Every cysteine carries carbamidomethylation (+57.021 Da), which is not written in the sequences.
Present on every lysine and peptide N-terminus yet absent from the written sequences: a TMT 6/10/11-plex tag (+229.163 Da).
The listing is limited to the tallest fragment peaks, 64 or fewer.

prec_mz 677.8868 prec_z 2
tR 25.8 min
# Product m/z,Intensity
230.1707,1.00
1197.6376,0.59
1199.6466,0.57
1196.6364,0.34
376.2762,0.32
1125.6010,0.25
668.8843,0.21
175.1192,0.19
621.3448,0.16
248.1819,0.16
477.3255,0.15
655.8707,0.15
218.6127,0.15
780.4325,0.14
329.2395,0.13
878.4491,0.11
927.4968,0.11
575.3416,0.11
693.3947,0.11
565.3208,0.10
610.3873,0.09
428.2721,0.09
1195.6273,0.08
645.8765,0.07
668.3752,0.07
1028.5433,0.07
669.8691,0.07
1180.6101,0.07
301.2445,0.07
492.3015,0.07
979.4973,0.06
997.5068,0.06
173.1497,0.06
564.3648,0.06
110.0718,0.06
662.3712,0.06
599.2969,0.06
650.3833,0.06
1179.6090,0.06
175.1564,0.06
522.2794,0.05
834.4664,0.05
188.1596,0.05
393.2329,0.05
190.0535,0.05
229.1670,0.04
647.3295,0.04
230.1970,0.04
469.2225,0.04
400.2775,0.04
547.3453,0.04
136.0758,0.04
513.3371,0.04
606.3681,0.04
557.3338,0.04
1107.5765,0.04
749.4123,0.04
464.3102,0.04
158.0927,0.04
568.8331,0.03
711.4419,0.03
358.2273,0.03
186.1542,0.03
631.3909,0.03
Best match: PTFSSETK
Conf.: 99%
Modified residues: only the fixed ones
Monoisotopic mass: 1353.7546 Da
Error: +3.3 ppm
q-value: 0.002
Stretches of unproven order: none
Fragment annotation:
230.1707  cleaved tag
376.2762  y1
400.2775  a2
428.2721  b2
477.3255  y2
547.3453  a3
557.3338  b3-H2O
575.3416  b3
606.3681  y3
662.3712  b4
668.8843  precursor-H2O++
693.3947  y4
749.4123  b5
780.4325  y5
878.4491  b6
927.4968  y6
979.4973  b7
1028.5433  y7

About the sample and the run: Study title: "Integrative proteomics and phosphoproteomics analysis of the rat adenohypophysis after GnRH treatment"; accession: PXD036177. The sample under study is from Rattus norvegicus. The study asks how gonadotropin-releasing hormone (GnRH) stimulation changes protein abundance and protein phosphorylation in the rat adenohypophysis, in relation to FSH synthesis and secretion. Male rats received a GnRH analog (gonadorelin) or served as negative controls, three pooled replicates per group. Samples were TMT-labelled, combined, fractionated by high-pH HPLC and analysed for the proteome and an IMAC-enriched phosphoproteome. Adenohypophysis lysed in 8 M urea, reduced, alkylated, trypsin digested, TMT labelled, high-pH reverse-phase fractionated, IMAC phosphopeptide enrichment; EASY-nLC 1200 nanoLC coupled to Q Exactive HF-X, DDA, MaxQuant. Sample conditions: material: adenohypophysis; multiplexed conditions: negative control and GnRH (gonadorelin) treated. Digestion enzyme: trypsin. Which fragmentation method? HCD.